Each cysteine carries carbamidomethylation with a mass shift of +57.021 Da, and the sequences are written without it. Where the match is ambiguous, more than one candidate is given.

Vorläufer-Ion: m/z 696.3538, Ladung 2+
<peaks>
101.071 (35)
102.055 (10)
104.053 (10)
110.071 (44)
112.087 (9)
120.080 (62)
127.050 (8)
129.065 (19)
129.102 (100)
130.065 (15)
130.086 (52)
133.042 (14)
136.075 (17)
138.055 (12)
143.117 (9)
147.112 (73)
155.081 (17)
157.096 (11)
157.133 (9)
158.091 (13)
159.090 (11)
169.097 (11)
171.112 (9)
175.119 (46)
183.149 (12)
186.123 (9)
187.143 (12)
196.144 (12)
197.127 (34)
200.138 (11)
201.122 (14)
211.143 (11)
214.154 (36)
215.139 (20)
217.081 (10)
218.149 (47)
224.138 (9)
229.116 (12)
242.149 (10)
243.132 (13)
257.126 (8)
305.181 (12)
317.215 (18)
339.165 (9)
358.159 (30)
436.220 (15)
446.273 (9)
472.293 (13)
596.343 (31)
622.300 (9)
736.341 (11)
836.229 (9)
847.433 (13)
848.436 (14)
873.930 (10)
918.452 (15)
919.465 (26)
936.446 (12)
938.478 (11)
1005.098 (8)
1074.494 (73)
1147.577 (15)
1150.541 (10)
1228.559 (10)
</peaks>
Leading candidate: QLVDTVNWMGTK
Assignment confidence: 90%
Lower-ranked matches: nothing close
Modifications: none
Monoisotopic mass: 1390.6915 Da
Mass error: +1.1 ppm
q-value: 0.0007
Protein: histidine kinase (NITMOv2_2232, A0A0K2GCH3)
Residues: 256-267
Organism: Nitrospira moscoviensis
Identified fragments: 147.112 y1 | 305.181 y3 | 436.220 y4 | 622.300 y5 | 736.341 y6 | 936.446 y8 | 1150.541 y10 | 242.149 b2 | 129.102 y1-H2O | 130.086 y1-NH3 | 918.452 y8-H2O | 224.138 b2-H2O | 938.478 b8-H2O | 1228.559 b11-NH3 | 101.071 a1 | 214.154 a2 | 104.053 immonium M | 159.090 immonium W

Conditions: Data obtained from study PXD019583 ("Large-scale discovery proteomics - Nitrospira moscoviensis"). Origin (species): Nitrospira moscoviensis. The sample: run type: fraction series; strain: M-1; genome: NZ_CP011801.1; material: cells; medium: NOB mineral salts medium with nitrite; setting: membrane bioreactor, steady state; extract: soluble protein fraction, high pH reversed-phase fractionated; fraction: high pH fraction 6. The peptides result from digestion with trypsin. Instrument | Q Exactive.